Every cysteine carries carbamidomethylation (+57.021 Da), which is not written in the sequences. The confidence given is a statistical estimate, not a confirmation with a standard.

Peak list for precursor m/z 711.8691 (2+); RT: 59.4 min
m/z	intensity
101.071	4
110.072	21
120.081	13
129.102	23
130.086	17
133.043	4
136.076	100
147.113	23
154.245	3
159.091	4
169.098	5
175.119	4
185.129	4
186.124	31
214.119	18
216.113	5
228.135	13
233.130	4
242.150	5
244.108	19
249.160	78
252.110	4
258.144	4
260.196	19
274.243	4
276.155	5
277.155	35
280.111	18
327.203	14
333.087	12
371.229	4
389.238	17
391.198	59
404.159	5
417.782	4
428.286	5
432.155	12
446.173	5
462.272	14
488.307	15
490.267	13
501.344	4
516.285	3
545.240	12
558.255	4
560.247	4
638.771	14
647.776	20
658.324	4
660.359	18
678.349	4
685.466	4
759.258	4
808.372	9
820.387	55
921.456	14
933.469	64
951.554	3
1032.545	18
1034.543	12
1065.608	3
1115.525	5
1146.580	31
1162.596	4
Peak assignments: 147.113 y1 | 276.155 y2 | 389.238 y3 | 488.307 y4 | 660.359 y6 | 933.469 y8 | 1032.545 y9 | 1146.580 y10 | 277.155 b2 | 391.198 b3 | 490.267 b4 | 129.102 y1-H2O | 130.086 y1-NH3 | 258.144 y2-H2O | 371.229 y3-H2O | 249.160 a2 | 462.272 a4 | 186.124 internal NV-CO | 214.119 internal NV | 228.135 internal LN | 327.203 internal LNV | 333.087 internal CGD | 432.155 internal CGDV | 446.173 internal ICGD | 133.043 imm(C(cam)) | 136.076 imm(Y)
Top hit: YLNVICGDVLEK
Conf.: 99%
Chemical formula: C63H103N15O20S
Theoretical neutral mass: 1421.7225 Da
Precursor error: +0.8 ppm
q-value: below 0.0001
Residues the ladder does not order: Y1-L2, I5-C6, G7-D8

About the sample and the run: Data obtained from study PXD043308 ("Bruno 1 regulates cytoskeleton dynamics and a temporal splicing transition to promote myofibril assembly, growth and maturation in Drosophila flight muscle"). Sample: Drosophila melanogaster. Sample details: material: flight muscle. Protease: trypsin. Tandem mass spectra were obtained on Q Exactive HF by means of HCD fragmentation.